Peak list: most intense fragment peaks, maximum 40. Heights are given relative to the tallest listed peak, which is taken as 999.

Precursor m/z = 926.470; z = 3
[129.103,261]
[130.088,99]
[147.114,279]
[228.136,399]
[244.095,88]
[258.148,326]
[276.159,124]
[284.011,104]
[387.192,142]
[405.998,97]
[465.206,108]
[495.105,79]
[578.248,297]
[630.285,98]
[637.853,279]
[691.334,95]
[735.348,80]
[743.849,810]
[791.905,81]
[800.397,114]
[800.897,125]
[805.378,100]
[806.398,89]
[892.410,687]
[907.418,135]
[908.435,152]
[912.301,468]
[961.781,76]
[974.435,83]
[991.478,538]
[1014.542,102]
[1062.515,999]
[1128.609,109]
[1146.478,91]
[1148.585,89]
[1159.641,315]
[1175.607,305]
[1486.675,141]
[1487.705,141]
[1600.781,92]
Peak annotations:
147.114	y1
578.248	y5
691.334	y6
805.378	y7
892.410	y8
991.478	y9
1062.515	y10
1175.607	y11
129.103	y1-H2O
130.088	y1-NH3
228.136	internal NL
244.095	internal ADG
258.148	internal AVS
Sequence: TRNFLREVDADGDLIAVSNLNDSDK (probable, 90%)
Molecular formula: C116H189N35O44; Calculated mass: 2776.3628 Da; Bond coverage: 8 of 24; Protein match: Gasdermin-E (GSDME, O60443); Protein positions: 6-30; Taxon: Homo sapiens; Measured neutral mass: 2776.388 Da; Order not shown by the fragments: T1-L14, N21-D24

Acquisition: The specimen is from Homo sapiens. Fragmentation mode: HCD.